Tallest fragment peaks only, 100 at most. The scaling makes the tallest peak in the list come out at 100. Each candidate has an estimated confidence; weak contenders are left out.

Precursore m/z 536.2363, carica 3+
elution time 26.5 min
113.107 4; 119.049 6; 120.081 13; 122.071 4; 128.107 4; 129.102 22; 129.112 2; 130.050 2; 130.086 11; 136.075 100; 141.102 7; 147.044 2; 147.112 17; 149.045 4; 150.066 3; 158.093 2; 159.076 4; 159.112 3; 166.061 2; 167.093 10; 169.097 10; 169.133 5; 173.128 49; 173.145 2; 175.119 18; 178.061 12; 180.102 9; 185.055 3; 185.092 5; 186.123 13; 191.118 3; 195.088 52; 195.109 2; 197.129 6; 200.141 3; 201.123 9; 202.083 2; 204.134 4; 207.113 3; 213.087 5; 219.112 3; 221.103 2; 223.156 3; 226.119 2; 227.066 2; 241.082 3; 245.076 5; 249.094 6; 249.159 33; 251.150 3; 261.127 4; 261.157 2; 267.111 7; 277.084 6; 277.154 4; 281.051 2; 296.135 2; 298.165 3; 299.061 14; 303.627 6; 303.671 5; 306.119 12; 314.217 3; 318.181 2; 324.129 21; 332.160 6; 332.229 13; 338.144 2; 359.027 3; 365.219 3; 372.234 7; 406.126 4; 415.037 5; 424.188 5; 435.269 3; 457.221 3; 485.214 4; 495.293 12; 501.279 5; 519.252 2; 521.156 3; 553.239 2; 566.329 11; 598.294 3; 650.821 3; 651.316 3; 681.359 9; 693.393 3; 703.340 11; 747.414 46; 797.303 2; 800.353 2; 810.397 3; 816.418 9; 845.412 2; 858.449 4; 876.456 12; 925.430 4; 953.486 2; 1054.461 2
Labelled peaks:
136.08	Imm-Y
249.16	a2
129.10	y1-H2O
147.11	y1
332.23	y2
495.29	y3
130.09	y1-NH3
566.33	y4
681.36	y5
424.19	b3
925.43	y7
277.15	b2
406.13	int(M(ox)EE)
810.40	y6
314.22	y2-H2O
521.16	int(M(ox)EED)
1054.46	y8
797.30	b6
553.24	b4
Peptide: YLM(ox)EEDEDAYK(cam)K - medium

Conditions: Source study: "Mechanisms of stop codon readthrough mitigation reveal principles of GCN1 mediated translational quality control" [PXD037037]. Species listed for the study: Caenorhabditis elegans and Homo sapiens. Proteins were subjected to digestion with trypsin. Acquisition details: instrument Q Exactive HF, fragmentation HCD.